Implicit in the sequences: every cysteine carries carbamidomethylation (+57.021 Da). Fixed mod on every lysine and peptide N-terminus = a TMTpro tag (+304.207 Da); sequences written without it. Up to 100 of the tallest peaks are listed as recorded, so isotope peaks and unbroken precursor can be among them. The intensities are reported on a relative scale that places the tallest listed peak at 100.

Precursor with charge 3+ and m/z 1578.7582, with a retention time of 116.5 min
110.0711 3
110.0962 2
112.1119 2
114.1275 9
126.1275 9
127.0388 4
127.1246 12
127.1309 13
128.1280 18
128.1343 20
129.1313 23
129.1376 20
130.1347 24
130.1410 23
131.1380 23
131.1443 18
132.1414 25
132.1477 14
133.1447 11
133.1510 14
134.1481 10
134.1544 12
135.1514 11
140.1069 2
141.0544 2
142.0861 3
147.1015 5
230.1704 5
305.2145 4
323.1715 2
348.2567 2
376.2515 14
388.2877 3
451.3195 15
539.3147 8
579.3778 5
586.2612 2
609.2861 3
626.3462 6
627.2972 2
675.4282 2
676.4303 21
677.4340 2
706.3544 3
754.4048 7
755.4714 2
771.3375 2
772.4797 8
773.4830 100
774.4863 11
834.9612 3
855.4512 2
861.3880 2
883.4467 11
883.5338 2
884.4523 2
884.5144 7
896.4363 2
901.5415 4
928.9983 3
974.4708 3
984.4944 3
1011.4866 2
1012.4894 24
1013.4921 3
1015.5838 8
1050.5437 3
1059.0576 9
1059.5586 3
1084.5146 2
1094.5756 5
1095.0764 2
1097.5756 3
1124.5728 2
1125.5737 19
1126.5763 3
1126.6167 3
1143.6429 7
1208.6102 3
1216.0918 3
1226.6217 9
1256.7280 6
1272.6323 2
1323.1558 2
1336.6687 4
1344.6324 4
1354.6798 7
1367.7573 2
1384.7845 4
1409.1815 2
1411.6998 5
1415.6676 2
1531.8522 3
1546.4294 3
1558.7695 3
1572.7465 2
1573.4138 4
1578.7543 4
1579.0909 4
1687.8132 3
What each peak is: y_1 = 451.3195, y_2 = 579.3778, y_3 = 676.4303, y_4 = 773.4830, y_5 = 901.5415, y_6 = 1015.5838, y_7 = 1143.6429, y_8 = 1256.7280, y_9 = 1384.7845, y_10 = 1531.8522, y_11++ = 834.9612, y_13++ = 928.9983, y_15++ = 1059.0576, y_16++ = 1094.5756, y_17++ = 1216.0918, y_18++ = 1272.6323, y_19++ = 1323.1558, y_21++ = 1409.1815, b_1 = 376.2515, b_2 = 539.3147, b_3 = 626.3462, b_4 = 754.4048, b_5 = 883.4467, b_6 = 1012.4894, b_7 = 1125.5737, b_8 = 1226.6217, b_9 = 1354.6798, b_10 = 1411.6998, b_11 = 1558.7695, b_12 = 1687.8132, y_4-H2O = 755.4714, y_5-NH3 = 884.5144, y_7-NH3 = 1126.6167, y_9-NH3 = 1367.7573, y_15-NH3++ = 1050.5437, b_8-H2O = 1208.6102, b_9-H2O = 1336.6687, a_1 = 348.2567, a_5 = 855.4512, a_6 = 984.4944, a_7 = 1097.5756, parent-H2O+++ = 1572.7465, parent+++ = 1578.7543, int(QPP) = 323.1715, int(PYSTH) = 586.2612, imm H = 110.0711, intact tag = 305.2145, tag reporter = 126.1275, tag reporter = 127.1246, tag reporter = 127.1309, tag reporter = 128.1280, tag reporter = 128.1343, tag reporter = 129.1313, tag reporter = 129.1376, tag reporter = 130.1347, tag reporter = 130.1410, tag reporter = 131.1380, tag reporter = 131.1443, tag reporter = 132.1414, tag reporter = 132.1477, tag reporter = 133.1447, tag reporter = 133.1510, tag reporter = 134.1481, tag reporter = 134.1544, tag reporter = 135.1514, y_3 isotope = 677.4340, y_4 isotope = 774.4863, b_5 isotope = 884.4523, b_6 isotope = 1013.4921, y_15++ isotope = 1059.5586, y_16++ isotope = 1095.0764, b_7 isotope = 1126.5763, parent+++ isotope = 1579.0909
Shortlist:
1) AYSQEEITQGFEETGDTLY[Phospho]APYSTHFQLQNQPPQK (prob. 98%)
Molecular formula: C196[13C]14H312N47[15N]4O71P
Theoretical neutral mass: 4733.2460 Da
Precursor error: +1.4 ppm
Matched intensity: 89%
Bond coverage: 30 of 34
Taxon: Homo sapiens

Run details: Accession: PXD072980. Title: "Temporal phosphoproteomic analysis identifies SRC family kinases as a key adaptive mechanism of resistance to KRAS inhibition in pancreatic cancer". Taxon: Homo sapiens. Recorded for this sample: strain: Panc 04.03; material: pancreatic cancer cells. enzyme=trypsin. Setup: Orbitrap Exploris 480, HCD.